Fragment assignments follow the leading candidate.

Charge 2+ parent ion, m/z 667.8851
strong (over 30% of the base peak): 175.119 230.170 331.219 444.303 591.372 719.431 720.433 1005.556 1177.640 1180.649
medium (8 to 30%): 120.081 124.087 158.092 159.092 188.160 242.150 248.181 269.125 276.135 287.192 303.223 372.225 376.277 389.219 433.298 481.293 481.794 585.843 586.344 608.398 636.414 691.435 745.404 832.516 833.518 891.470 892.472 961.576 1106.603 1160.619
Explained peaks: 230.17: whole tag, 175.12: y1, 719.43: b4, 444.30: b2, 591.37: b3, 331.22: b1, 120.08: imm. F, 303.22: a1, 389.22: internal-LFQ, 158.09: y1-NH3, 832.52: b5, 691.44: a4, 891.47: y7
Match: [TMT6plex]-TLFQIQAER
Certainty: very strong
Monoisotopic mass: 1333.7557 Da
Backbone bonds with an ion: 6 of 8
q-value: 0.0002

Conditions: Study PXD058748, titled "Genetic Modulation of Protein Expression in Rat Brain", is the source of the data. The sample comes from Rattus norvegicus. Conditions of this sample: material: whole brain. Proteins were subjected to digestion with trypsin. The instrument was Orbitrap Fusion, and the fragmentation method was HCD.